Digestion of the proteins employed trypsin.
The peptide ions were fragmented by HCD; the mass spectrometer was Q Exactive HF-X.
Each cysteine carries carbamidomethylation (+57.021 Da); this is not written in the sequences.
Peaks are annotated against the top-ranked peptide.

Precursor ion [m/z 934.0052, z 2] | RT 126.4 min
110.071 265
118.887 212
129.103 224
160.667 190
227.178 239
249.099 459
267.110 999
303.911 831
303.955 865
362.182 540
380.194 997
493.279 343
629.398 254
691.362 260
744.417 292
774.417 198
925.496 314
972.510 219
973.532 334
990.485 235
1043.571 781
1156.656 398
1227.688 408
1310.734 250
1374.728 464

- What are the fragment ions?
  b2	267.110
b3	380.194
y9	1043.571
b3-H2O	362.182
y12	1374.728
b2-H2O	249.099
y11	1227.688
y10	1156.656
b4	493.279
prec-NH3^2	925.496
y6	744.417
immonium H	110.071
y5	629.398
y12-CH4SO	1310.734

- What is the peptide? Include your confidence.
  * EHLLM[Oxidation]ALADLDELLVR [0.99]

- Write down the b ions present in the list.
  b2, b3 and b4.

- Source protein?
  Basement membrane-specific heparan sulfate proteoglycan core protein (Hspg2, Q05793), residues 1479 to 1494.

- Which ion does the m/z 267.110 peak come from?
  Identity of m/z 267.110: b2 - the first 2 residues (EH), charge 1+.

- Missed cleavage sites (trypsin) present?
  No, none.